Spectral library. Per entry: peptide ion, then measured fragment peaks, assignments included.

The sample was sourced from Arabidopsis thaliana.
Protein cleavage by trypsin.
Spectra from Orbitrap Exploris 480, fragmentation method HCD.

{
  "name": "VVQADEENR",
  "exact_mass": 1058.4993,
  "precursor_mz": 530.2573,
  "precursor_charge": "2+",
  "peaks": [[129.102,16],[130.085,8],[147.113,23],[155.081,28],[171.149,75,"a2"],[173.092,76],[175.119,51,"y1"],[183.150,15],[184.108,12],[186.123,5],[195.075,7],[199.144,22,"b2"],[201.087,100],[211.107,6],[211.144,6],[212.103,9],[214.118,5],[228.133,9],[243.107,5],[246.181,7],[273.117,5],[289.162,14,"y2"],[290.146,10],[300.155,5],[308.159,11],[325.187,10],[347.230,5],[401.218,47],[418.202,12,"y3"],[419.190,9],[422.183,40,"y7-H2O 2+"],[424.220,9],[472.748,48],[491.732,5],[512.247,54],[513.238,11],[518.294,32],[520.761,5],[521.258,16,"parent-H2O 2+"],[547.243,19,"y4"],[597.264,5],[604.307,18],[605.307,22],[629.327,15],[646.349,19],[662.275,30,"y5"],[715.345,6],[716.330,12],[726.343,7],[733.319,75,"y6"],[734.347,61],[743.367,16],[760.396,67],[842.435,8],[843.359,11,"y7-H2O"],[844.351,27,"y7-NH3"],[845.337,7],[846.418,6],[847.432,25],[859.466,40],[861.368,73,"y7"],[928.425,6],[944.480,6],[960.437,9,"y8"]]
}
Chance of being right: 99%

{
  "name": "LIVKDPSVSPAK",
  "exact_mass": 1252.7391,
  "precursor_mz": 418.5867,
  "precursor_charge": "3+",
  "peaks": [[120.081,32],[129.102,100,"y1-H2O"],[130.086,20,"y1-NH3"],[136.076,33],[141.103,8],[143.118,7],[147.113,33,"y1"],[149.024,6],[155.118,6],[165.056,5],[169.098,10],[173.128,12],[175.119,50],[181.097,6],[183.114,7],[183.150,9],[185.093,9],[185.165,24],[187.108,6],[197.128,19],[199.180,37,"a2"],[200.140,13,"y2-H2O"],[201.123,15,"y2-NH3"],[204.135,6],[209.093,5],[213.161,7],[215.139,15],[225.124,5],[227.176,9,"b2"],[228.172,8],[244.133,9],[244.166,6],[272.126,6],[275.022,5],[294.184,5],[305.129,22],[315.203,22,"y3"],[326.188,7],[334.702,10],[343.199,11,"y7 2+"],[347.975,8],[361.181,6],[361.680,13],[391.243,21],[400.988,6],[401.223,8],[402.236,19,"y4"],[423.237,5],[440.778,15],[464.761,7,"y9 2+"],[496.295,10],[501.306,5,"y5"],[505.300,21],[514.302,5,"y10 2+"],[570.375,5],[625.299,15],[642.326,5],[668.393,5],[685.389,30,"y7"],[722.369,6],[800.412,15,"y8"],[801.426,7],[909.491,5],[928.515,7,"y9"]]
}
Chance of being right: 99%